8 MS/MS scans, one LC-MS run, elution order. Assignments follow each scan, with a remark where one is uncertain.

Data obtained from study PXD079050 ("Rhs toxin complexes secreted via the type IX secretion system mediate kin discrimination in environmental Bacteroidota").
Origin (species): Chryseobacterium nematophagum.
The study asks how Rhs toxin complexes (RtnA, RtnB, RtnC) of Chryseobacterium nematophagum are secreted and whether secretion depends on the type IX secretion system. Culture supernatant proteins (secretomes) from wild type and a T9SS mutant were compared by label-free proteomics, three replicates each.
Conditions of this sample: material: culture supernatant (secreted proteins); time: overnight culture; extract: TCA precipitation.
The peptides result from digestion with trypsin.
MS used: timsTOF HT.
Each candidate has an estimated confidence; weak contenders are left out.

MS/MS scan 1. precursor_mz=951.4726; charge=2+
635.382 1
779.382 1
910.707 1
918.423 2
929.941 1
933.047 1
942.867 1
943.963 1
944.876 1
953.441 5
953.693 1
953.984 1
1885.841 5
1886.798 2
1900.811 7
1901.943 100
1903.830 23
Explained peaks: 635.382 (y5) | 779.382 (y13^2+) | 918.423 (b8) | 1901.943 (precursor)
Peptide call: SKEDSKENHPDAIIYR [tentative]
Neutral mass: 1900.931 Da

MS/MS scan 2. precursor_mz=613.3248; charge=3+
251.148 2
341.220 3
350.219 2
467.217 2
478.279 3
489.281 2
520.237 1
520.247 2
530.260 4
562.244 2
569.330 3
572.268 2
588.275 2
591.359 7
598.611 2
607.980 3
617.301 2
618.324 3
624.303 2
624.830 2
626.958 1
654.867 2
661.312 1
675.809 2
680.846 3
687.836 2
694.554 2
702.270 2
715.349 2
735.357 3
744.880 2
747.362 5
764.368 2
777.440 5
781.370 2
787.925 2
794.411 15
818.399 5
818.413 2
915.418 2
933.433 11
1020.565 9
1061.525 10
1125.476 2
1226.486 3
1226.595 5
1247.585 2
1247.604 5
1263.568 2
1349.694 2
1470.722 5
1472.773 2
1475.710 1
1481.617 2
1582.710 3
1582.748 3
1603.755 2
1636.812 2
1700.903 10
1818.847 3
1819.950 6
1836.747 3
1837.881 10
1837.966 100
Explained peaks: 489.281 (y4) | 618.324 (y5) | 747.362 (y6) | 818.399 (y7) | 933.433 (y8) | 467.217 (y8^2+) | 1061.525 (y9) | 1247.604 (y10) | 624.303 (y10^2+) | 680.846 (y11^2+) | 744.880 (y12^2+) | 794.411 (y13^2+) | 1700.903 (y14) | 251.148 (b2) | 350.219 (b3) | 478.279 (b4) | 591.359 (b5) | 777.440 (b6) | 1020.565 (b8) | 1349.694 (b11) | 915.418 (y8-H2O) | 1470.722 (y12-H2O) | 1837.966 (precursor) | 341.220 (internal IVQ)
Peptide call: HIVQIWKDAEEKGER [firm]
Share of listed intensity explained: 69% | Backbone bonds with an ion: 11 of 14 | Neutral mass: 1836.953 Da | Residues whose order the peaks leave open: K12-R15

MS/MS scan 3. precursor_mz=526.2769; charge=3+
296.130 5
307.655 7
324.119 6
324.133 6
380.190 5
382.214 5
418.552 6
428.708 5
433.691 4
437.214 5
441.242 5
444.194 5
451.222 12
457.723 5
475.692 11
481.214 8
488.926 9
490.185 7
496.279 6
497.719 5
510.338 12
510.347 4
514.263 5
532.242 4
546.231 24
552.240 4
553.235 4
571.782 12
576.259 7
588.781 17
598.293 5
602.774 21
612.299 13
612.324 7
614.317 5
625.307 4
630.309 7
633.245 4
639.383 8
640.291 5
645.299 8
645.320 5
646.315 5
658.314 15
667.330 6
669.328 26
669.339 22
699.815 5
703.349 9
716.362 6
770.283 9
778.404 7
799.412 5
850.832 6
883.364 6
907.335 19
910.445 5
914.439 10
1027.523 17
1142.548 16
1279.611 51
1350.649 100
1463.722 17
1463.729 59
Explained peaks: 510.338 (y4) | 639.383 (y5) | 799.412 (y6) | 914.439 (y7) | 457.723 (y7^2+) | 1027.523 (y8) | 514.263 (y8^2+) | 1142.548 (y9) | 571.782 (y9^2+) | 1279.611 (y10) | 1350.649 (y11) | 1463.729 (y12) | 778.404 (b7) | 602.774 (b10^2+) | 380.190 (internal EHL) | 437.214 (internal IAHD)
Peptide call: IIAHDIDC[Carbamidomethyl]EHLLK [firm]
Share of listed intensity explained: 46% | Backbone bonds with an ion: 10 of 12 | Neutral mass: 1575.809 Da | Residues whose order the peaks leave open: L11-K13

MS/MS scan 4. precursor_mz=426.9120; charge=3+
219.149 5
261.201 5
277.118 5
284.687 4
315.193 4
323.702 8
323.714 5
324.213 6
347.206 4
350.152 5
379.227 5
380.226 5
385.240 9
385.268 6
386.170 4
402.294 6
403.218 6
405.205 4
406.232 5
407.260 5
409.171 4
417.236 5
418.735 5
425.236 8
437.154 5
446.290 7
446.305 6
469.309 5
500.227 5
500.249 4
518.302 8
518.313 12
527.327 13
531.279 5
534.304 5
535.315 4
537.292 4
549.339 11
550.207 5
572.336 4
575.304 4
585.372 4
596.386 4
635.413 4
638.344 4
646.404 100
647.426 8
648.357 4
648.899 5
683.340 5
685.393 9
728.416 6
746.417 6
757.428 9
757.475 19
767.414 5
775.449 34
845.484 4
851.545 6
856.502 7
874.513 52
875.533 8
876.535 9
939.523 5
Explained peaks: 646.404 (y5) | 323.702 (y5^2+) | 775.449 (y6) | 874.513 (y7) | 315.193 (y5-NH3^2+) | 757.428 (y6-H2O) | 379.227 (y6-H2O^2+) | 856.502 (y7-H2O)
Peptide call: SAFVVEPFVRK [good]
Share of listed intensity explained: 40% | Backbone bonds with an ion: 3 of 10 | Neutral mass: 1277.714 Da | Residues whose order the peaks leave open: S1-V4, P7-K11

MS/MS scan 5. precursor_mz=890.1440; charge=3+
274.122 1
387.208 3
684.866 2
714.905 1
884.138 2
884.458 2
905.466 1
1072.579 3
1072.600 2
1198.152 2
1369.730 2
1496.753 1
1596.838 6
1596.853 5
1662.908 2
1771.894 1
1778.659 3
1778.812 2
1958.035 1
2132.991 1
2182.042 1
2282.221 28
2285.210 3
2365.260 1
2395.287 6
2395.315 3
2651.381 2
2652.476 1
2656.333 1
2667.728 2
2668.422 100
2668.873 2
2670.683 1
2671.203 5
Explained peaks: 1072.579 (y10) | 714.905 (y13^2+) | 1662.908 (y15) | 1958.035 (y18) | 2282.221 (y21) | 2395.287 (y22) | 1198.152 (y22^2+) | 274.122 (b2) | 387.208 (b3) | 905.466 (b8) | 684.866 (b12^2+) | 1596.838 (b14) | 884.138 (precursor-H2O^3+) | 884.458 (precursor-NH3^3+) | 2668.422 (precursor)
Peptide call: C[Carbamidomethyl]ILPNIGHTPHKEVPELVLESSAK [good]
Share of listed intensity explained: 80% | Backbone bonds with an ion: 8 of 23 | Neutral mass: 2667.410 Da | Residues whose order the peaks leave open: C1-I2, P4-I6, G7-H8, P10-H11, E13-V14, P15-K24

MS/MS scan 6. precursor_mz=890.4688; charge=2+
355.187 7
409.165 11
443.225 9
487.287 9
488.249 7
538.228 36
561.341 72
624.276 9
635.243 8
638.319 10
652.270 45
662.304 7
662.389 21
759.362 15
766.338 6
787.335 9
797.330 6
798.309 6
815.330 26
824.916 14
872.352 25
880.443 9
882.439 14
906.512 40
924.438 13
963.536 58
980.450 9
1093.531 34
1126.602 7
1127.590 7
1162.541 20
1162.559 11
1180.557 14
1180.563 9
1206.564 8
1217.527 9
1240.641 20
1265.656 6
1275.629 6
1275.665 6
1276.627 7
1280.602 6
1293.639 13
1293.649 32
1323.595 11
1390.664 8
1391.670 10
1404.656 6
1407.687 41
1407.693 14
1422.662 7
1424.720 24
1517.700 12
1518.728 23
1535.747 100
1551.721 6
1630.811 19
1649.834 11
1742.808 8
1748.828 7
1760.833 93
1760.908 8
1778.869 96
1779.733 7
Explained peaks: 487.287 (y4) | 980.450 (b9) | 1093.531 (b10) | 1180.557 (b11) | 1293.639 (b12) | 1407.687 (b13) | 1535.747 (b14) | 824.916 (b15^2+) | 1162.541 (b11-H2O) | 1275.629 (b12-H2O) | 1276.627 (b12-NH3) | 638.319 (b12-H2O^2+) | 1390.664 (b13-NH3) | 1518.728 (b14-NH3) | 759.362 (b14-H2O^2+) | 1630.811 (b15-H2O) | 1265.656 (a12) | 443.225 (internal SINQ) | 1391.670 (b13-NH3 M+1)
Peptide call: VINNASHEDISINQIL [good]
Share of listed intensity explained: 30% | Backbone bonds with an ion: 7 of 15 | Neutral mass: 1778.923 Da | Residues whose order the peaks leave open: V1-D9

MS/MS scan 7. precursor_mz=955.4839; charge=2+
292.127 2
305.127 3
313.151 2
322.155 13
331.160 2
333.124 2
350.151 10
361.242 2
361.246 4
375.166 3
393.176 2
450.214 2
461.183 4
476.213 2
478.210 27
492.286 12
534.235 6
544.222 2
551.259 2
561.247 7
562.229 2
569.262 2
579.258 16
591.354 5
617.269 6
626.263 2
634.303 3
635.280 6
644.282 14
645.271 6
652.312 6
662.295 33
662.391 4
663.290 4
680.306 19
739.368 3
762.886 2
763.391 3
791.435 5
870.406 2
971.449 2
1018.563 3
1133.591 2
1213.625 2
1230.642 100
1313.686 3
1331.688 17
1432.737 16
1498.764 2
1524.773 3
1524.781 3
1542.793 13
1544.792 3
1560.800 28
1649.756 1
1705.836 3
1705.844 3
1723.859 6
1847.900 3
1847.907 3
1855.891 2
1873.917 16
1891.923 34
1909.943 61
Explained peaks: 361.246 (y3) | 492.286 (y4) | 591.354 (y5) | 662.391 (y6) | 791.435 (y7) | 1018.563 (y9) | 1133.591 (y10) | 1230.642 (y11) | 1331.688 (y12) | 1432.737 (y13) | 1560.800 (y14) | 1723.859 (y15) | 350.151 (b2) | 478.210 (b3) | 579.258 (b4) | 680.306 (b5) | 1213.625 (y11-NH3) | 1313.686 (y12-H2O) | 1542.793 (y14-H2O) | 1705.844 (y15-H2O) | 461.183 (b3-NH3) | 561.247 (b4-H2O) | 562.229 (b4-NH3) | 662.295 (b5-H2O) | 322.155 (a2) | 450.214 (a3) | 551.259 (a4) | 652.312 (a5) | 1909.943 (precursor) | 313.151 (internal QTT-H2O) | 331.160 (internal QTT) | 375.166 (internal YQT-H2O) | 393.176 (internal YQT) | 569.262 (internal PDNLE)
Peptide call: WYQTTPDNLEAVMTLK [firm]
Share of listed intensity explained: 75% | Backbone bonds with an ion: 12 of 15 | Neutral mass: 1908.953 Da | Residues whose order the peaks leave open: N8-L9, T14-K16

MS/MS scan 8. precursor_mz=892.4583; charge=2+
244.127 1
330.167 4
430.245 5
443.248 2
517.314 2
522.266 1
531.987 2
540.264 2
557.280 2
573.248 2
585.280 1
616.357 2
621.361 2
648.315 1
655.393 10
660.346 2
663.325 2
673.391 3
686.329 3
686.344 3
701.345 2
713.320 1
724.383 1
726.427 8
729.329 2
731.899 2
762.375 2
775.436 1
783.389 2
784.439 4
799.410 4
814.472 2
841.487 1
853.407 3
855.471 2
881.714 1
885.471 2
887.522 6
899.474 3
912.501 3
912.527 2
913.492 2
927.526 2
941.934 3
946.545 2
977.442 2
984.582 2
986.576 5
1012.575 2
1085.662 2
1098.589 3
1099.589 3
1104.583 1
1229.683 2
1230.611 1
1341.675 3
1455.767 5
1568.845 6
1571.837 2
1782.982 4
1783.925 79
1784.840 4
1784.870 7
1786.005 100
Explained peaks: 430.245 (y3) | 655.393 (y5) | 726.427 (y6) | 912.501 (y7) | 1098.589 (y8) | 1341.675 (y10) | 784.439 (y12^2+) | 330.167 (b3) | 443.248 (b4) | 686.329 (b6) | 540.264 (b5-H2O) | 1783.925 (precursor) | 1099.589 (y8 M+1)
Peptide call: SELLDQWWAPKPWK [good]
Share of listed intensity explained: 37% | Backbone bonds with an ion: 8 of 13 | Neutral mass: 1782.902 Da | Residues whose order the peaks leave open: S1-E2, D5-Q6, P10-K11, P12-K14